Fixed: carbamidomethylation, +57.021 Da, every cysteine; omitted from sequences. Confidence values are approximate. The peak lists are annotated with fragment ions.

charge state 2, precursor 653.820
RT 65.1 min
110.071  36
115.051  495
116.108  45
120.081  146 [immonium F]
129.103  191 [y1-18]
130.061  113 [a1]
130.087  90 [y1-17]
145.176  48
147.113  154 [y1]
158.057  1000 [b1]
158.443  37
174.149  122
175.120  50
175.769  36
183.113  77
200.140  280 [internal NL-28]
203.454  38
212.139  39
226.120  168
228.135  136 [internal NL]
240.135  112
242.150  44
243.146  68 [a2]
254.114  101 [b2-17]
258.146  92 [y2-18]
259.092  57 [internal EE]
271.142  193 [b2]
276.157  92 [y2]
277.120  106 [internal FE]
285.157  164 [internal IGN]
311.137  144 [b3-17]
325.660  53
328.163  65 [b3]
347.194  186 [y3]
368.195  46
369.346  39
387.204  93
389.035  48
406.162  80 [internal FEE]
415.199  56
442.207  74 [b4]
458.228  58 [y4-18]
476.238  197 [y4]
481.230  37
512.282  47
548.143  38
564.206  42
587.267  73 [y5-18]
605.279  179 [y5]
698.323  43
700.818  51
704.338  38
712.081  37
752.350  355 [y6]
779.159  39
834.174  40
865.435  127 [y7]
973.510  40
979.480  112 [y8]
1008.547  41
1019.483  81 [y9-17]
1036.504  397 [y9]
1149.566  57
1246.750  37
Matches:
* (carb)-NIGNLFEEAEK (prob. 0.99)
Modifications: carbamylation on the N-terminus; Formula: C56H87N15O21; Precursor neutral mass: 1305.625 Da; Order not fixed by the main ion series: none

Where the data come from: Sample organism: Homo sapiens. Recorded for this sample: clinical group: histologically normal; time: adult; material: heart; extract: basic reversed-phase peptide fractionation; method: basic reversed-phase fractionation, LTQ Orbitrap Velos; fraction: 14. The digest was prepared with trypsin. Peptides were fragmented with HCD.